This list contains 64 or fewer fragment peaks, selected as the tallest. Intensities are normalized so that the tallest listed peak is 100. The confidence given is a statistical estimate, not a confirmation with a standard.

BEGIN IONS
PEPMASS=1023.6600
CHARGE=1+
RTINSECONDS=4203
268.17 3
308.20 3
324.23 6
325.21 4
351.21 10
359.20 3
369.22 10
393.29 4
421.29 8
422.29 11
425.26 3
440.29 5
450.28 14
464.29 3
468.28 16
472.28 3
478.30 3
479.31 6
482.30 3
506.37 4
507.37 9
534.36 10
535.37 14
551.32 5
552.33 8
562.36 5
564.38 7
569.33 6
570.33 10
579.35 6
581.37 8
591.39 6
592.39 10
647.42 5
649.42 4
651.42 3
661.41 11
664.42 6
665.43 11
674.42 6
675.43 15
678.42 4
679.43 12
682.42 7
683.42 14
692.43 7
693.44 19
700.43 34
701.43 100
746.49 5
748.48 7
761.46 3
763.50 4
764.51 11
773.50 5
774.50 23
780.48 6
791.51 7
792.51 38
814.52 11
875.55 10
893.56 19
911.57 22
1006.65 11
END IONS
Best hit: IPLPLGTVTI
Match probability: 0.99
Share of listed intensity explained: 16%
Bonds covered: 6 of 9
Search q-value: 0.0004
Stretches of unproven order: I1-L3, T9-I10
Annotation: y7 (700.43), b3 (324.23), b4 (421.29), b5 (534.36), b6 (591.39), b7 (692.43), b8 (791.51), y5-H2O (472.28), y7-H2O (682.42), b7-H2O (674.42), b8-H2O (773.50), a4 (393.29), a5 (506.37)

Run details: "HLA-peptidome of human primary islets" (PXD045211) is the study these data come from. Material from Homo sapiens was analysed. Recorded for this sample: material: pancreatic islets; clinical group: non-diabetic donor; treatment: none (untreated); extract: HLA class I-bound peptides (W6/32 immunoprecipitation). No protease step here; the peptides were measured undigested. The instrument used was timsTOF SCP.